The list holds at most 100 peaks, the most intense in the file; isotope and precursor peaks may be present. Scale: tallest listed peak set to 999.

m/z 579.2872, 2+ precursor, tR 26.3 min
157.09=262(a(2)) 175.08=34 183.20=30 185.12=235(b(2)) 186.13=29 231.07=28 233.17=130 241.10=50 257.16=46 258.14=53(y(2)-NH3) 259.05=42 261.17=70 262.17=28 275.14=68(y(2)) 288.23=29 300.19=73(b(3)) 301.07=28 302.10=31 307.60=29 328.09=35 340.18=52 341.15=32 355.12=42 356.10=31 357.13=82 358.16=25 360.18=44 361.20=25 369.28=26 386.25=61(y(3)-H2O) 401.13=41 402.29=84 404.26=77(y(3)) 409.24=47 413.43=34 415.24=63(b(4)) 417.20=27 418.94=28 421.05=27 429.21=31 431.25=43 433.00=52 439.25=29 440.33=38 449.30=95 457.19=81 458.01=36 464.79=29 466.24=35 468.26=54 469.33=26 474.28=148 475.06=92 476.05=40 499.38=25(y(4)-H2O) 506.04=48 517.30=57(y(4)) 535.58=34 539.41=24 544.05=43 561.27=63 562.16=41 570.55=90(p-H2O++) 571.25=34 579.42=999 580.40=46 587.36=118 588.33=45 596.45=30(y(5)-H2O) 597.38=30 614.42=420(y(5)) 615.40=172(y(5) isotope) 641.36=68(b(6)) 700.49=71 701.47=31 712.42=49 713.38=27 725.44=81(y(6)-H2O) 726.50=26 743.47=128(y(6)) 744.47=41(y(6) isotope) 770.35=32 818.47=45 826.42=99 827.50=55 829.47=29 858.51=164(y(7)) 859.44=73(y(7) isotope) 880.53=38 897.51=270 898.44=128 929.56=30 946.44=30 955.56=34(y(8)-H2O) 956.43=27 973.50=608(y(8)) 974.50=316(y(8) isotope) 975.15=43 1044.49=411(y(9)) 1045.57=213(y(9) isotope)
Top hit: LADDEPLEQK
Probability: 0.99
Modified residues: none
Explained intensity: 45%
Observed mass: 1156.560 Da
Order not shown by the fragments: Q9-K10

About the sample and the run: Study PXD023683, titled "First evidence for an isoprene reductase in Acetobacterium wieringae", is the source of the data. Recorded for this sample: organism: enrichment culture (Acetobacterium wieringae and Comamonas sp.); material: cells; medium: H2/bicarbonate minimal medium; treatment: isoprene; time: 10 days. Digestion enzyme: trypsin. Data were collected with HCD fragmentation on Orbitrap Fusion Lumos. Low-resolution MS/MS; allow 0.5 m/z on fragment masses.